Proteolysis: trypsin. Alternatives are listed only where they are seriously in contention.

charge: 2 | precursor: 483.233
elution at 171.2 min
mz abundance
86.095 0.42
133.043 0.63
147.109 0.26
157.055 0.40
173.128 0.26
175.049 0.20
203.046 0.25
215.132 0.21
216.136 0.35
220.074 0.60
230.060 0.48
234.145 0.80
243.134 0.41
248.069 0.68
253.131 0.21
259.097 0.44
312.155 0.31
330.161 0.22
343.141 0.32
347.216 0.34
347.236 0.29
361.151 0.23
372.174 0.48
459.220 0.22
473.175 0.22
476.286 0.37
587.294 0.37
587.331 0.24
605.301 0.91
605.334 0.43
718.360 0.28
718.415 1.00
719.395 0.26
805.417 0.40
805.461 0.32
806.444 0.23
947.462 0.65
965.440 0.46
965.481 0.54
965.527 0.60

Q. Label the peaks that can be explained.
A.
m/z 86.095: imm. L/I
m/z 133.043: a(1)
m/z 147.109: y(1)
m/z 216.136: y(2)-H2O
m/z 220.074: a(2)
m/z 230.060: b(2)-H2O
m/z 234.145: y(2)
m/z 243.134: internal LE
m/z 248.069: b(2)
m/z 259.097: internal EE
m/z 312.155: internal SLE-H2O
m/z 330.161: internal SLE
m/z 343.141: b(3)-H2O
m/z 347.236: y(3)
m/z 361.151: b(3)
m/z 372.174: internal LEE
m/z 476.286: y(4)
m/z 587.294: y(5)-H2O
m/z 605.301: y(5)
m/z 718.415: y(6)
m/z 805.417: y(7)

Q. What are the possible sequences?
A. C(cam)SLEELSK [90%]

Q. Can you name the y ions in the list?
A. y1, y2, y3, y4, y5, y6 and y7.

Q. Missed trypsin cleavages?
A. No, none.

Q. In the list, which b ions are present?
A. b2 and b3.

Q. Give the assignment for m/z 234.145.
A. The ion at m/z 234.145 is y(2), corresponding to the last 2 residues (SK), charge 1+.